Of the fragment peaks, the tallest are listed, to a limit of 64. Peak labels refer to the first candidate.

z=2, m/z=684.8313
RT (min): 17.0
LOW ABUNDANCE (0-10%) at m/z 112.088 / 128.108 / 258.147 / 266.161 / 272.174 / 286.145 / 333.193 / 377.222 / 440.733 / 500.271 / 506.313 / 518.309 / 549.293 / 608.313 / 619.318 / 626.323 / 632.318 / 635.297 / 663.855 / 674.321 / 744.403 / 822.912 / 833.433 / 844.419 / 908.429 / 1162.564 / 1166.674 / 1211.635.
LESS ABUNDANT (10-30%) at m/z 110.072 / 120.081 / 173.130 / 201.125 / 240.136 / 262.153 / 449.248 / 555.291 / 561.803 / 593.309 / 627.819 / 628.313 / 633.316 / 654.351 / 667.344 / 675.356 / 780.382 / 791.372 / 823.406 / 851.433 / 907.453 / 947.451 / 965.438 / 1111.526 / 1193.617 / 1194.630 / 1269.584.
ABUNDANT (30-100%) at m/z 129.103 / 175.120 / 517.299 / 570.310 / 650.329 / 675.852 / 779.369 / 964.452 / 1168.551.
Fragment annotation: 175.12: y1 +R, 262.15: y2 +S, 333.19: y3 +A, 593.31: y5 +PY, 650.33: y6 +G, 779.37: y7 +E, 964.45: y9 +GQ, 1111.53: y10 +F, 1168.55: y11 +G, 1269.58: y12 +T, 635.30: y12++, 201.13: b2 +VT, 258.15: b3 +G, 632.32: y6-H2O, 240.14: b3-H2O, 173.13: a2, 112.09: immonium R-NH3, 120.08: immonium F
Plausible peptides: {"VTGFGQEGPYASR": "99%"}
PTMs: none
Formula: C60H89N17O20
Theoretical neutral mass: 1367.6470 Da
Error: +0.8 ppm
Share of listed intensity explained: 40%
Backbone bonds with an ion: 10 of 12
Source protein: CaiB/baiF CoA-transferase protein C7orf10 homolog (DEACI_1916, A0A8S0WFQ5)
Location: 125-137
Species: Acididesulfobacillus acetoxydans
Neutral mass: 1367.648 Da

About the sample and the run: Source organism: Acididesulfobacillus acetoxydans. Acididesulfobacillus acetoxydans, an acidophilic sulfate reducer, was grown with nitrate or sulfate as electron acceptor to find enzymes of dissimilatory nitrate reduction to ammonium. Comparative proteomics of four biological replicates per condition was performed. Sample conditions: strain: DSM 29876; material: cells; medium: anoxic basal medium with glycerol and yeast extract; time: mid-exponential phase; treatment: sulfate as electron acceptor (20 mM sulfate). Digested with trypsin. Instrument: Orbitrap Exploris 480 (fragmentation by HCD).